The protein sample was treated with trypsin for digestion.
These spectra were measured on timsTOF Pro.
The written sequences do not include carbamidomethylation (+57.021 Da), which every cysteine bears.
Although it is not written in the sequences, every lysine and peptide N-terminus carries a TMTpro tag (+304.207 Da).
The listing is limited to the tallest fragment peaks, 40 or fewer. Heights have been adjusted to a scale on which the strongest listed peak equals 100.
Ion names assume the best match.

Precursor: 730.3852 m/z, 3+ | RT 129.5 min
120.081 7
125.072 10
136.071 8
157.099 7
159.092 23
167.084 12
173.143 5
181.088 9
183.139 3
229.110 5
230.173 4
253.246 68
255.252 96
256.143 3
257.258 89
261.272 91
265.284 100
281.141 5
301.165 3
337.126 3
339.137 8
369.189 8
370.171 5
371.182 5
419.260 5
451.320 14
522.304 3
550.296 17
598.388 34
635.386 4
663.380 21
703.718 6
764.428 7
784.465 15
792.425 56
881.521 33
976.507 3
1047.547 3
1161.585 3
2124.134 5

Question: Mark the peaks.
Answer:
451.32 → y1 +K
598.39 → y2 +F
784.47 → y3 +W
881.52 → y4 +P
419.26 → b1 +N
550.30 → b2 +M
663.38 → b3 +L
792.43 → b4 +E
976.51 → b6 +PS
1047.55 → b7 +A
1161.59 → b8 +N
522.30 → a2
635.39 → a3
764.43 → a4
370.17 → int(PSAN)
120.08 → imm. F
159.09 → imm. W

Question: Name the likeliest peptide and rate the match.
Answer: NMLEPSANM(ox)PWFK - 99%

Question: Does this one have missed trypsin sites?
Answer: No site was missed.